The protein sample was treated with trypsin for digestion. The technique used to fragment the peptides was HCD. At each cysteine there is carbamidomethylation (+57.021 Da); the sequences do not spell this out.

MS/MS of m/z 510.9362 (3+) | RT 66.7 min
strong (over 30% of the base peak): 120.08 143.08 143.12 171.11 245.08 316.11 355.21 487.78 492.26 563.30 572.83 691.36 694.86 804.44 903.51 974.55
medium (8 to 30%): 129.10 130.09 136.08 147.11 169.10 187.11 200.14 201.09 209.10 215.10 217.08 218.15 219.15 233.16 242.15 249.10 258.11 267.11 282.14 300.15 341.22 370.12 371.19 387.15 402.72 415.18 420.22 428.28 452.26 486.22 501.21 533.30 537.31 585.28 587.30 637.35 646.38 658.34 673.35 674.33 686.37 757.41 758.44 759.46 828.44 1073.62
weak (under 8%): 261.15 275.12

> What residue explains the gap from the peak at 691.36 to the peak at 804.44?
The spacing of 113.08 matches leucine or isoleucine (L/I), whose residue mass is 113.08.

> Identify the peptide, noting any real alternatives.
(carb)-VDEAVAVLQAHHAK, 99%

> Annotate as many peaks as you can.
y1-H2O: 129.10
y1-NH3: 130.09
b1: 143.08
int. AV-CO: 143.12
y1: 147.11
int. AV: 171.11
y2-H2O: 200.14
int. EA: 201.09
int. AH: 209.10
int. DE-CO: 217.08
y2: 218.15
int. LQ: 242.15
int. DE: 245.08
b2: 258.11
int. HH: 275.12
int. EAV-H2O: 282.14
int. EAV: 300.15
int. DEA: 316.11
int. VLQ: 341.22
y3: 355.21
int. EAVA: 371.19
b3: 387.15
y7^2+: 402.72
int. DEAV: 415.18
y8^2+: 452.26
y9^2+: 487.78
y4: 492.26
y10^2+: 537.31
y5: 563.30
y11^2+: 572.83
y12^2+: 637.35
y6-NH3: 674.33
y6: 691.36
y13^2+: 694.86
y7: 804.44
y8: 903.51
y9: 974.55
y10: 1073.62